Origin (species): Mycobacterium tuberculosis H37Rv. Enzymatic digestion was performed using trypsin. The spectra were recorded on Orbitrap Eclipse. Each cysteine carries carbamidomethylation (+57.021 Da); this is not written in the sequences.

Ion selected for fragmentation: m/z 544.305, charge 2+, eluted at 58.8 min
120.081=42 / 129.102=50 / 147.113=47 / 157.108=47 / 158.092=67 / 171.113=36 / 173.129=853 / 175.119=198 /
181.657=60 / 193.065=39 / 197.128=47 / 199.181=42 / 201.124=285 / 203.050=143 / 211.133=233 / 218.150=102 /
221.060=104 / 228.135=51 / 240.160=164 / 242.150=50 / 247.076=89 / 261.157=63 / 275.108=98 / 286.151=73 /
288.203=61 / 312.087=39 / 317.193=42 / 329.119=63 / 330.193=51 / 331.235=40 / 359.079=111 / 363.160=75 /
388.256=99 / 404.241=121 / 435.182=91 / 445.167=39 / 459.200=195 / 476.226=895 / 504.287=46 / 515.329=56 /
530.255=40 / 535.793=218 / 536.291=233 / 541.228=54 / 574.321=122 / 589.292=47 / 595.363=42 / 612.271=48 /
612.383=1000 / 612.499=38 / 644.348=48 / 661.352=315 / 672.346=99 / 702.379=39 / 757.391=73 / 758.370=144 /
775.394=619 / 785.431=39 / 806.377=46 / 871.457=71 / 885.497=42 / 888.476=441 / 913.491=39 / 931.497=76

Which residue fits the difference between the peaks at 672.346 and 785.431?
The residue mass of leucine or isoleucine (L/I) is 113.084, which matches the gap of 113.085.

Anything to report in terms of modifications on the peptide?
No modification to report.

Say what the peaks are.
{"175.119": "y1 +R", "515.329": "y5", "612.383": "y6 +P", "931.497": "y9 +GFD", "476.226": "b4", "672.346": "b6 +PV", "785.431": "b7 +L", "913.491": "b9 +GA", "157.108": "y1-H2O", "158.092": "y1-NH3", "286.151": "y3-NH3", "459.200": "b4-NH3", "644.348": "a6", "885.497": "a9", "535.793": "precursor-NH3^2", "242.150": "internal-LGA", "120.081": "Imm-F", "536.291": "precursor-NH3^2 iso1"}

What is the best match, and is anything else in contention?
{"RGFDPVLGAR": 0.99}

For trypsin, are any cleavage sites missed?
Yes; the enzyme missed 1, after R1.